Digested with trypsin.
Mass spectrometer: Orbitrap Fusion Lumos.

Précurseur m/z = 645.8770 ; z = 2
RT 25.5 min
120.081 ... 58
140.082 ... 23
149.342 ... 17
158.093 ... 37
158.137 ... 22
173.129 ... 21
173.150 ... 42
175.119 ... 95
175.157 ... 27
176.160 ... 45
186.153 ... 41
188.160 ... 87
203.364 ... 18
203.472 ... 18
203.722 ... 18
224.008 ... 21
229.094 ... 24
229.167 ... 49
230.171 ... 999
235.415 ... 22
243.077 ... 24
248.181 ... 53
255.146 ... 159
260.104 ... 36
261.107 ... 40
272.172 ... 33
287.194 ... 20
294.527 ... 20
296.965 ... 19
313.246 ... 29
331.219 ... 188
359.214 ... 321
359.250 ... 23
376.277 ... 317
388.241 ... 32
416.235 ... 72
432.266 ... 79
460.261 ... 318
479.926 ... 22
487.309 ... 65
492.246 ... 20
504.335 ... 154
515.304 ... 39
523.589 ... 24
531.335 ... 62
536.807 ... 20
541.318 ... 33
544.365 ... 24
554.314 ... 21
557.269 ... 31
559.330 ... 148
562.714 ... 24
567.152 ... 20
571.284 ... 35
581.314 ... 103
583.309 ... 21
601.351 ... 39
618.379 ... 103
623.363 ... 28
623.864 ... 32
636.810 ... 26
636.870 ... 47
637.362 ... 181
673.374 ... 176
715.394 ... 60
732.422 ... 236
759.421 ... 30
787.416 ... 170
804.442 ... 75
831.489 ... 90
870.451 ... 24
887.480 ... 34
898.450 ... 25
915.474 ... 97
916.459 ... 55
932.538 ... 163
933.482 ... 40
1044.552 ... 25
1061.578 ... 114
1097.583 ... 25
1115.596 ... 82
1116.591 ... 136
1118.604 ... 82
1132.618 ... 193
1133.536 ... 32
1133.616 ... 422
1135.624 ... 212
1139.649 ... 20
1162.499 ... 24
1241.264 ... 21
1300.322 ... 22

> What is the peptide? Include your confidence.
1) [TMT6plex]-ETVNNQK[TMT6plex] [99%]

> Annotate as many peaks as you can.
229.094 (int(NN)); 230.171 (cleaved tag); 331.219 (a1); 359.214 (b1); 359.250 (y1-NH3); 376.277 (y1); 432.266 (a2); 460.261 (b2); 487.309 (y2-NH3); 504.335 (y2); 531.335 (a3); 541.318 (b3-H2O); 559.330 (b3); 601.351 (y3-NH3); 618.379 (y3); 636.870 (prec-H2O++); 637.362 (prec-NH3++); 673.374 (b4); 715.394 (y4-NH3); 732.422 (y4); 759.421 (a5); 787.416 (b5); 831.489 (y5); 887.480 (a6); 898.450 (b6-NH3); 915.474 (b6); 932.538 (y6)

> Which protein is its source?
Serine/threonine-protein kinase PAK 3 (Pak3, Q61036), residues 145 to 151.

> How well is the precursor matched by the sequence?
m/z (calc) = 645.8745; error = +3.8 ppm.

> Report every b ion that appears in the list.
b1, b2, b3, b4, b5 and b6.